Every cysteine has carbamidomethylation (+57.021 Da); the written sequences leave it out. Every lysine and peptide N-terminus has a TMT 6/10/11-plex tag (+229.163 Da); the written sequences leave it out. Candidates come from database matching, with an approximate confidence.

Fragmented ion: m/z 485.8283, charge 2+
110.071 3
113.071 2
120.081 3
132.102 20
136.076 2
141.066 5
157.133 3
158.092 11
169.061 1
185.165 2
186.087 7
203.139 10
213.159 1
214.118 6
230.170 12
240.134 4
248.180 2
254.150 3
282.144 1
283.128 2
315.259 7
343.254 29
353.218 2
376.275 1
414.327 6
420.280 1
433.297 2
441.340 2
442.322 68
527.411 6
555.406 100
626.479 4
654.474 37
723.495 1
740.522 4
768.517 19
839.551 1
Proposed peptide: LVLVNAL (80%); alternatively LVLVNAI (20%)
Neutral mass: 969.642 Da
Annotated peaks, assuming the first:
110.071 3 unknown
113.071 2 unknown
120.081 3 unknown
132.102 20 y1
136.076 2 unknown
141.066 5 unknown
157.133 3 unknown
158.092 11 int NA-CO
169.061 1 unknown
185.165 2 int VL-CO
186.087 7 int NA
203.139 10 y2
213.159 1 int VL
214.118 6 int VN
230.170 12 intact tag
240.134 4 unknown
248.180 2 unknown
254.150 3 unknown
282.144 1 unknown
283.128 2 unknown
315.259 7 a1
343.254 29 b1
353.218 2 unknown
376.275 1 unknown
414.327 6 a2
420.280 1 unknown
433.297 2 unknown
441.340 2 unknown
442.322 68 b2
527.411 6 a3
555.406 100 b3
626.479 4 a4
654.474 37 b4
723.495 1 unknown
740.522 4 a5
768.517 19 b5
839.551 1 b6

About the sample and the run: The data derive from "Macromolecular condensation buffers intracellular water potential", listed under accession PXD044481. organism=Mus musculus. The sample: material: primary lung fibroblasts; tmt channels: control, hypoosmotic, hyperosmotic, low temperature, high temperature (duplicates) mixed in one run. Proteolysis was carried out with trypsin. The mass spectrometer used was Q Exactive, with HCD as the fragmentation method.